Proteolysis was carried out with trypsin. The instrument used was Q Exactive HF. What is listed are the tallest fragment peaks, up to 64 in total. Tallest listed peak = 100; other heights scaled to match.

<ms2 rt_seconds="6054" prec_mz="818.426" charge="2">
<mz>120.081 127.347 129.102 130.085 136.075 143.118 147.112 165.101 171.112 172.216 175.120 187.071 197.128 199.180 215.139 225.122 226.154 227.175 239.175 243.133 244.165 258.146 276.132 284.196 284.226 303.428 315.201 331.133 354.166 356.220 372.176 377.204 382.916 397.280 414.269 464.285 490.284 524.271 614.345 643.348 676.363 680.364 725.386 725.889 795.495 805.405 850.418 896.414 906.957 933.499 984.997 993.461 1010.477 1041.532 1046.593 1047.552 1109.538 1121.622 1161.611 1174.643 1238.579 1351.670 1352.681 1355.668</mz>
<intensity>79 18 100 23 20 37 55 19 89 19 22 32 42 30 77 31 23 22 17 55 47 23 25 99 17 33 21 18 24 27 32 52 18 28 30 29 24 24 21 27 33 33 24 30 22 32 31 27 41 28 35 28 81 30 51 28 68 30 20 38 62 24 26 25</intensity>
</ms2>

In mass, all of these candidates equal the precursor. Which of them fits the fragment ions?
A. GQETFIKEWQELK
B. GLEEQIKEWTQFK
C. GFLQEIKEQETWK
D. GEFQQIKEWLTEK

Option D. Series b and y, matched ions: 2 for A, 2 for B, 1 for C and 10 for D.

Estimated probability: 0.99
Annotation:
F immonium	120.081
y1-H2O	129.102
y1-NH3	130.085
y1	147.112
b2	187.071
y2-H2O	258.146
y3	377.204
y4	490.284
y5	676.363
y11^2+	725.386
y11^2+ M+1	725.889
y6	805.405
y7	933.499
y8	1046.593
y9	1174.643